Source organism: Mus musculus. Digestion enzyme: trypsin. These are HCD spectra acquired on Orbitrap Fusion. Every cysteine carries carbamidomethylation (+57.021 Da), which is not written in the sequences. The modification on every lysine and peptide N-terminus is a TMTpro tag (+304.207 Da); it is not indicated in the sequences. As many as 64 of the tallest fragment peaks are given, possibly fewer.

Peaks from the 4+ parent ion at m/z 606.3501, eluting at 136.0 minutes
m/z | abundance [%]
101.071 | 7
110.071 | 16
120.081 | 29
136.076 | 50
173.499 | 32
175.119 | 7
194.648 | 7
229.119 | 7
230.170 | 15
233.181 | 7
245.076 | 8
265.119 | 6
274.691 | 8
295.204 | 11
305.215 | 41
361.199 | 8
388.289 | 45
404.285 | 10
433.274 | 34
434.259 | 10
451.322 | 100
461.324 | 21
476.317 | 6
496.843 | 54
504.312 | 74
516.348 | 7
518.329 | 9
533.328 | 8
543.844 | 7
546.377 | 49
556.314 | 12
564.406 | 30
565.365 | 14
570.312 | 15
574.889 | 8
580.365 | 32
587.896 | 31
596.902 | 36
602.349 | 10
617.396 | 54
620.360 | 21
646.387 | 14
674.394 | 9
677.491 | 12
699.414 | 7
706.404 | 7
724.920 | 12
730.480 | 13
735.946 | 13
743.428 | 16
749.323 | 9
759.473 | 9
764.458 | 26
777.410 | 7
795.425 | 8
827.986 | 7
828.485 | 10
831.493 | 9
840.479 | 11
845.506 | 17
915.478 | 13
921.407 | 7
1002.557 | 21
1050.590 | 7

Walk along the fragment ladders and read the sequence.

Charge 4+ and m/z 606.3501 put the neutral mass of the precursor at 2421.371 Da.

y-ion series, C-terminus onward, starting at 19.018 (water plus a proton):
y1 451.322: +432.304 = K(+304.21)
y2 580.365: +129.043 = E
y3 743.428: +163.063 = Y
y5 915.478: +172.050 = a gap that could be D + G
Remainder from the last y ion to MH+: 1506.90 = a gap, not read here

b-ion ladder, read starting at the N-terminus, from a single proton (1.007):
b1 433.274: +432.267 = Q with the terminal +304.21
b2 504.312: +71.038 = A
b3 617.396: +113.084 = L/I
b4 730.480: +113.084 = L/I
b5 845.506: +115.026 = D

The complement of y 915.478 lies 662.40 from b 845.506: a gap, not read here

From these steps alone: QALLD<gap 662.40><gap 172.050>YEK. L stands for leucine or isoleucine, which have the same mass.

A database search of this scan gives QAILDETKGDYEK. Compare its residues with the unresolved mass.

662.40 Da is ETK(+304.21), whose residues add up to 662.392.
172.050 Da is GD, whose residues add up to 172.048.
Whole peptide: calculated 2421.357 Da, measured 2421.371.

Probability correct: 99%
Fragment ions: y1 +K 451.32 | y2 +E 580.37 | y3 +Y 743.43 | y5 +GD 915.48 | y6(2+) +K 674.39 | y7(2+) +T 724.92 | b1 +Q 433.27 | b2 +A 504.31 | b3 +I 617.40 | b4 +L 730.48 | b5 +D 845.51 | b10(2+) 840.48 | b5-17 828.49 | a2 476.32 | int. TKGD 706.40 | imm Q 101.07 | imm Y 136.08 | whole tag 305.22